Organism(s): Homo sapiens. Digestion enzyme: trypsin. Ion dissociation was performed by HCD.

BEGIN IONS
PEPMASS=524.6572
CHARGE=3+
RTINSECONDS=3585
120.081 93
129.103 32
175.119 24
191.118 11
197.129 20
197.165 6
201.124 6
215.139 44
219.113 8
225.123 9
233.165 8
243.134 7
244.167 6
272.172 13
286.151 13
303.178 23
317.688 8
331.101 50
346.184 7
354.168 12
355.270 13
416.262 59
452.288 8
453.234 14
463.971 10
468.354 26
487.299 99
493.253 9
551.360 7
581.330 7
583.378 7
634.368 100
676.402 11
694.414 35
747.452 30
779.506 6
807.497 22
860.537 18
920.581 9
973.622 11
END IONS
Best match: EIEVKLLLFAIQR
Match confidence: almost certain
Mods: none
Elemental formula: C74H126N18O19
Calculated mass: 1570.9447 Da
Precursor error: +3.2 ppm
Matched intensity: 78%
Backbone bonds with an ion: 10 of 12
Protein: Vacuolar protein sorting-associated protein 53 homolog (VPS53, Q5VIR6)
Residues: 338-350
Taxon: Homo sapiens
Stretches of unproven order: E1-I2, E3-V4
Peak labels: [(120.081, "imm. F"), (175.119, "y1"), (191.118, "internal-FA-CO"), (215.139, "a2"), (219.113, "internal-FA"), (225.123, "b2-H2O"), (243.134, "b2"), (286.151, "y2-NH3"), (303.178, "y2"), (317.688, "y5^2"), (354.168, "b3-H2O"), (355.270, "internal-KLL"), (416.262, "y3"), (453.234, "b4-H2O"), (468.354, "internal-KLLL"), (487.299, "y4"), (551.360, "y9^2"), (581.330, "b5-H2O"), (634.368, "y5"), (694.414, "b6-H2O"), (747.452, "y6"), (807.497, "b7-H2O"), (860.537, "y7"), (920.581, "b8-H2O"), (973.622, "y8")]